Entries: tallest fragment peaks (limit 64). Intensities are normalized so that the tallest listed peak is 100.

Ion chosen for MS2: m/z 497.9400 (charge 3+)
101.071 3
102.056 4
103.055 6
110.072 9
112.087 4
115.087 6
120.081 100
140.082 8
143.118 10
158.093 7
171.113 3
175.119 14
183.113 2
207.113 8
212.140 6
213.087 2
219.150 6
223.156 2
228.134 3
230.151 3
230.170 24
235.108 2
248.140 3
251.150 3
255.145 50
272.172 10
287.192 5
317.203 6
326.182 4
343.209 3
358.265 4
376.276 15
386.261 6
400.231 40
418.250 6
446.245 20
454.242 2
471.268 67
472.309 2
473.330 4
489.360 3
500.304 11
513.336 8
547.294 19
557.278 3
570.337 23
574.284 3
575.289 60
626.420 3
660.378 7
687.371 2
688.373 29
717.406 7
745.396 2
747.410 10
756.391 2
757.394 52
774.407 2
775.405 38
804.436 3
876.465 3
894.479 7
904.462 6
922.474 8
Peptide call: [+229.1629]-SEELSFVAGAPR, probability 99%
Molecular formula: C63[13C]4H107N16[15N]O21; Calculated monoisotopic mass: 1490.7932 Da; Precursor error: +3.3 ppm; Share of listed intensity explained: 83%; Bonds covered: 11 of 11; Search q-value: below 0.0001; From protein: Integrin alpha-7 (Itga7, Q61738); Protein's organism: Mus musculus
Peak assignments:
m/z 120.081: Imm-F
m/z 471.268: y5+
m/z 575.289: b3+
m/z 757.394: b5-H2O+
m/z 255.145: y2-NH3+
m/z 400.231: y4+
m/z 775.405: b5+
m/z 688.373: b4+
m/z 230.170: tag ion
m/z 570.337: y6+
m/z 446.245: b2+
m/z 547.294: a3+
m/z 175.119: y1+
m/z 272.172: y2+
m/z 143.118: int(VA-CO)
m/z 747.410: a5+
m/z 207.113: int(SF-CO)
m/z 922.474: b6+
m/z 158.093: y1-NH3+
m/z 894.479: a6+
m/z 717.406: y7+
m/z 660.378: a4+
m/z 317.203: b1+
m/z 904.462: b6-H2O+
m/z 418.250: a2+
m/z 326.182: y3-NH3+
m/z 112.087: Imm-R-NH3
m/z 102.056: Imm-E
m/z 343.209: y3+
m/z 804.436: y8+
m/z 171.113: int(VA)
m/z 557.278: b3-H2O+
m/z 228.134: int(VAG)
m/z 235.108: int(SF)
m/z 454.242: y5-NH3+

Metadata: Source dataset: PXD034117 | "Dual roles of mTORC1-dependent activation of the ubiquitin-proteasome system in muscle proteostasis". Biological source: Mus musculus. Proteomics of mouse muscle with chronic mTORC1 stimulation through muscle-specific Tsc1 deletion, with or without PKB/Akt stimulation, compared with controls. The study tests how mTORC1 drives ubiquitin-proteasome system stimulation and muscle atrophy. Conditions of this sample: material: skeletal muscle. Peptides were generated by digestion with trypsin. Instrument | Q Exactive HF.